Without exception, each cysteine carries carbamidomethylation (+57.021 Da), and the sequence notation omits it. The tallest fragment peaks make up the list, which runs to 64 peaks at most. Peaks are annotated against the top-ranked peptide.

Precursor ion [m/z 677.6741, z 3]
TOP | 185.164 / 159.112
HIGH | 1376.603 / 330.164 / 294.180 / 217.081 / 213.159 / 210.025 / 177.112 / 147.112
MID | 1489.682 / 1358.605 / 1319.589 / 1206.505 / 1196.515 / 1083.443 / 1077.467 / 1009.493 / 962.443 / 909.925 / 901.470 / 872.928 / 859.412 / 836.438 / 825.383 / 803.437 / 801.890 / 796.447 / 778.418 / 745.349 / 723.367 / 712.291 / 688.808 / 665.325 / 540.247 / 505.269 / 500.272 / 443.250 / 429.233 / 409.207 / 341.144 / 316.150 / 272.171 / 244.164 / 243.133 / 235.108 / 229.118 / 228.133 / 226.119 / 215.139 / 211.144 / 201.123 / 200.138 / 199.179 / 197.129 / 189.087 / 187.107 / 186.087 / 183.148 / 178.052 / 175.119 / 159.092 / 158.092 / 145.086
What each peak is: y1 = 147.112; y2 = 294.180; y3 = 409.207; y4 = 540.247; y6 = 712.291; y7 = 825.383; y8 = 962.443; y9 = 1077.467; y10 = 1206.505; y11 = 1319.589; y12 = 1376.603; y12^2 = 688.808; y13 = 1489.682; y13^2 = 745.349; y14^2 = 801.890; y15^2 = 859.412; y16^2 = 909.925; b2 = 213.159; b4 = 429.233; y12-H2O = 1358.605; a2 = 185.164; internal TD-CO = 189.087; internal VT = 201.123; internal LE-CO = 215.139; internal TD = 217.081; internal DI = 229.118; internal LE = 243.133; internal VTD = 316.150; internal TDI = 330.164; internal TDIL = 443.250
Suggested sequence: IVTDILGLEDHLGDMDFK
P(correct): 99%
Next best: nothing close
Modified residues: none | Chemical formula: C90H143N21O30S | Monoisotopic mass: 2030.0030 Da | Error: -1.3 ppm | Matched intensity: 60% | Backbone bonds with an ion: 15 of 17 | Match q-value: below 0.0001 | Precursor neutral mass: 2030.000 Da

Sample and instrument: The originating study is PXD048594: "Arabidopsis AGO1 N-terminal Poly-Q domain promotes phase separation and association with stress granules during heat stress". This one is from Arabidopsis thaliana. Conditions of this sample: material: seedlings, GFP immunoprecipitate. Digested with trypsin. Instrument: Q Exactive Plus.